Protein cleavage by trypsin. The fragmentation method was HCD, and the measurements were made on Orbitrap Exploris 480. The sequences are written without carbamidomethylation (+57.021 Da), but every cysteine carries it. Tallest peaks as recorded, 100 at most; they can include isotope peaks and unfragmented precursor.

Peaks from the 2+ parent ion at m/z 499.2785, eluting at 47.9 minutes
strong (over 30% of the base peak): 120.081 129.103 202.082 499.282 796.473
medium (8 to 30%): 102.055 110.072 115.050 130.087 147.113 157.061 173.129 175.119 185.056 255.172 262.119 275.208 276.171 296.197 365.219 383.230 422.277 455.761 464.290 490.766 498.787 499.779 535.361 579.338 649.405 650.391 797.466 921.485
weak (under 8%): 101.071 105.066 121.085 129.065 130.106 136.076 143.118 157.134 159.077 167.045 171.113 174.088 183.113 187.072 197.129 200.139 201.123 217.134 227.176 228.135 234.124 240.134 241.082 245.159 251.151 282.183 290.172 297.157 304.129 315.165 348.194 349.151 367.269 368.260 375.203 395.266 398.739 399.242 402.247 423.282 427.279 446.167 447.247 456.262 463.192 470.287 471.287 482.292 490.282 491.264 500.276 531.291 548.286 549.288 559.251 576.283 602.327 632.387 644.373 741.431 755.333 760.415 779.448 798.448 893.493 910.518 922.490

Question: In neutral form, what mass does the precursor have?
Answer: With 1.00728 as the proton mass, (m/z − 1.00728) × 2 = 996.542 Da.

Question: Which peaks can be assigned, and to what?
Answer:
mz,ion
120.081,immonium F
121.085,immonium F isotope
129.103,y1-H2O+
130.087,y1-NH3+
130.106,y1-H2O+ isotope
147.113,y1+
174.088,a2+
185.056,b2-NH3+
202.082,b2+
275.208,y2+
349.151,b3+
375.203,int. FNI
398.739,y6++
399.242,y6++ isotope
422.277,y3+
423.282,y3+ isotope
446.167,b4-NH3+
447.247,y7-NH3++
455.761,y7++
456.262,y7++ isotope
463.192,b4+
490.766,precursor-NH3++
491.264,precursor-NH3++ isotope
535.361,y4+
548.286,a5+
559.251,b5-NH3+
576.283,b5+
649.405,y5+
779.448,y6-NH3+
796.473,y6+
893.493,y7-NH3+
910.518,y7+

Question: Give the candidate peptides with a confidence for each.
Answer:
1. SNFNIFKK (99%)

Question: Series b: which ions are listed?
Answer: b2, b3, b4 and b5.

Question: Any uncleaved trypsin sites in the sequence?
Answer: Uncut after K7; total 1.